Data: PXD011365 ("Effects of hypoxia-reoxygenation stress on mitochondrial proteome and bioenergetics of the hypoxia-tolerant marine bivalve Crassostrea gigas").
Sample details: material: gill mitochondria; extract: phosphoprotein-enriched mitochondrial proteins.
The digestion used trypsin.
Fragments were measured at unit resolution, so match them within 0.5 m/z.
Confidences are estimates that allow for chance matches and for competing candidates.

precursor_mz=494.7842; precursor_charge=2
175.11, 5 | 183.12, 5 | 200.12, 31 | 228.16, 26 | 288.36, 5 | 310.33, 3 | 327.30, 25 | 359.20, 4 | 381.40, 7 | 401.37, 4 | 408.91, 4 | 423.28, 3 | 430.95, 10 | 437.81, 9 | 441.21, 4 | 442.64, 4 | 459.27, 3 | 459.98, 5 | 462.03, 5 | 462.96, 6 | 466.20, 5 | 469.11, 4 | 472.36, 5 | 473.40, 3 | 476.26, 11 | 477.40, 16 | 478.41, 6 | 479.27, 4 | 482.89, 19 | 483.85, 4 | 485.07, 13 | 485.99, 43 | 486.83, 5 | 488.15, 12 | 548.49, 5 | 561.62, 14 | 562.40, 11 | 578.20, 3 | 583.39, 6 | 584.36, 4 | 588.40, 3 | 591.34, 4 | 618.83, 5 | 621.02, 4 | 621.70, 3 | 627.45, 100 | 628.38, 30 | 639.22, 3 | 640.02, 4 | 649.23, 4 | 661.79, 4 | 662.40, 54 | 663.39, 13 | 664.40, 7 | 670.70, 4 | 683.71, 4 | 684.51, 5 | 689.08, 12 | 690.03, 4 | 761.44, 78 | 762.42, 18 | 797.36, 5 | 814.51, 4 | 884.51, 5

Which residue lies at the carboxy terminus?
Arginine [R].

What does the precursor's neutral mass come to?
987.554 Da [(m/z − 1.00728) × 2].

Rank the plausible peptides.
NLVNM(ox)ILR
P(correct): 0.99

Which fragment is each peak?
175.11 y1; 288.36 y2; 401.37 y3; 548.49 y4; 662.40 y5; 761.44 y6; 437.81 y7 2+; 228.16 b2; 327.30 b3; 441.21 b4; 588.40 b5; 814.51 b7; 310.33 b3-NH3; 423.28 b4-H2O; 797.36 b7-NH3; 200.12 a2; 485.99 precursor-H2O 2+; 663.39 y5 iso1; 762.42 y6 iso1

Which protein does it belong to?
Methyltransferase FkbM domain-containing protein (A0A8W8MVG8), residues 31 to 38.

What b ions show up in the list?
b2, b3, b4, b5 and b7.

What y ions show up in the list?
y1, y2, y3, y4, y5, y6 and y7.